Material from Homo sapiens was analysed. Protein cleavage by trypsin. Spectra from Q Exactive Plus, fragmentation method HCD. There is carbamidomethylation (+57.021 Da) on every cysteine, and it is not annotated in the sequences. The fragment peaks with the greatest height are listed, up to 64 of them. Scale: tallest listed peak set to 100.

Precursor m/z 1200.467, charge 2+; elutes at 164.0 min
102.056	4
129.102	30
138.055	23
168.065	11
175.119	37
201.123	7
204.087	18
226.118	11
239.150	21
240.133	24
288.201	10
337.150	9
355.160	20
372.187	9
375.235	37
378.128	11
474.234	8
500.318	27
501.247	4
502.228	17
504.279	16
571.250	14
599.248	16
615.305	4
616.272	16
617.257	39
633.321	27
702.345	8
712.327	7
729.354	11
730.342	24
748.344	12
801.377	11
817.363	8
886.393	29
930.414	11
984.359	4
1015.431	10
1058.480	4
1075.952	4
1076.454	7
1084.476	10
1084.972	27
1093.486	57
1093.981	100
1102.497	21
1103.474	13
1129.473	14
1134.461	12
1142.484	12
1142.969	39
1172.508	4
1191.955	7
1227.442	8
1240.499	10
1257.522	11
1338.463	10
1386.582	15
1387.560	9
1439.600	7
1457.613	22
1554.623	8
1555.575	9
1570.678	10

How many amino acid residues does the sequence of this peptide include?
A total of 19 residues.

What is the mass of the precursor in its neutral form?
The m/z less the proton mass (1.00728), all multiplied by 2, is 2398.919 Da.

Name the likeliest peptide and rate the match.
QKDFDIAEQNES(ph)S(ph)DEESLR, confident, 99%

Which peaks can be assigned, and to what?
y1 (175.119), y2 (288.201), y3 (375.235), y4 (504.279), y5 (633.321), y6 (748.344), b3 (372.187), y5-H2O (615.305), y7-H3PO4 (817.363), y8-H3PO4 (984.359), y10-H3PO4 (1227.442), b2-H2O (239.150), b2-NH3 (240.133), b3-NH3 (355.160), b4-H2O (501.247), b4-NH3 (502.228), b5-H2O (616.272), b5-NH3 (617.257), b6-H2O (729.354), b6-NH3 (730.342), b7-NH3 (801.377), b8-NH3 (930.414), b9-NH3 (1058.480), b13-H3PO4 (1554.623), p-NH3(2+) (1191.955), int(DFD) (378.128), immonium E (102.056)

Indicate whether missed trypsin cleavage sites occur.
1, after K2.

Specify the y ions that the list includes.
y1, y2, y3, y4, y5 and y6.

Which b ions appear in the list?
b3.

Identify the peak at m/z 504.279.
Ion: y4. m/z: 504.279. Corresponds to the last 4 residues (ESLR), charge 1+.